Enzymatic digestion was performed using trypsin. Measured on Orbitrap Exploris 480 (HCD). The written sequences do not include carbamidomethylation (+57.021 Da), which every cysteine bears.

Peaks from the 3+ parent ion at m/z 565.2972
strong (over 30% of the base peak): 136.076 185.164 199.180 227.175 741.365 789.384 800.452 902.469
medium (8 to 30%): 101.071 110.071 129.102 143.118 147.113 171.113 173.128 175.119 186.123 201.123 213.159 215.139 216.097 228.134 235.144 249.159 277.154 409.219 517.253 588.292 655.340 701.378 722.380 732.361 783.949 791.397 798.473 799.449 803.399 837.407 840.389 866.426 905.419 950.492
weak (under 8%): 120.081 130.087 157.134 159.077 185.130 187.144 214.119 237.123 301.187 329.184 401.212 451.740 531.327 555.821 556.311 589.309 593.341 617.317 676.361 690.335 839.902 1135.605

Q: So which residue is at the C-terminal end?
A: Arginine, i.e. R.

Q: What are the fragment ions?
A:
175.119  y1
409.219  y3
593.341  y5
722.380  y6
837.407  y7
950.492  y8
1135.605  y10
655.340  y12^2
741.365  y14^2
213.159  b2
732.361  y14-H2O^2
185.164  a2
136.076  imm. Y

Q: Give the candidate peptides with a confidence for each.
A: LVGDSSGKLDEALYAR
Estimated probability: 99%
Also possible: none found

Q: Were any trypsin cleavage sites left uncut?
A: The missed-cleavage count is 1, with no cut after K8.

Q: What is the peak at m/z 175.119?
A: m/z 175.119 is labelled y1, which refers to the last residue (R), charge 1+.

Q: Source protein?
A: Thiamine pyrimidine synthase (RL3723, Q1MCW8, Rhizobium johnstonii), residues 279 to 294 (not unique: other genes encoding it, 8).